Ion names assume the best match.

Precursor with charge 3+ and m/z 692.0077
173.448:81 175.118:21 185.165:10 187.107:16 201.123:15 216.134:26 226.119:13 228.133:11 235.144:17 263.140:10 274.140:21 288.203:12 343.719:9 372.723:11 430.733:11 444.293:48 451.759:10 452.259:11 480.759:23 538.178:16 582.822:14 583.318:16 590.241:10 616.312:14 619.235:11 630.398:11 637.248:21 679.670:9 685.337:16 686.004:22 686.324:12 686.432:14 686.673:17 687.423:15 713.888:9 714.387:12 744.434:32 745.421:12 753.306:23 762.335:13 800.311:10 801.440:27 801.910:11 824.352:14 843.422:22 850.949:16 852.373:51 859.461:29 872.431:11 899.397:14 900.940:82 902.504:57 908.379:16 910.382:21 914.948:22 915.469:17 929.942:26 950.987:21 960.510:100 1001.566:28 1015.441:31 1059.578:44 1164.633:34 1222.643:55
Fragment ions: 175.12: y(1) +R, 288.20: y(2) +I, 444.29: y(4) +GV, 630.40: y(5) +K(cm), 744.43: y(6) +N, 372.72: y(6)++, 859.46: y(7) +D, 960.51: y(8) +T, 480.76: y(8)++, 1059.58: y(9) +V, 1222.64: y(10) +Y, 872.43: y(15)++, 929.94: y(16)++ +D, 216.13: b(2) +SK, 590.24: b(6), 753.31: b(7) +Y, 852.37: b(8) +V, 1015.44: b(9) +Y, 686.00: prec-H2O+++, 201.12: VT internal, 235.14: YV-CO internal, 263.14: YV internal
Possible sequences:
#1 SKDGSDYVYVTDNK(cm)GVIR (prob. 0.75)
Measured neutral mass: 2073.001 Da

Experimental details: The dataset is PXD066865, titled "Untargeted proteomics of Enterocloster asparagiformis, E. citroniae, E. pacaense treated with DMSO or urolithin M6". The sample: material: cell lysate; treatment: vehicle (DMSO); time: 4 h. Enzymatic digestion was performed using trypsin. The experiment used Orbitrap Fusion as its mass spectrometer.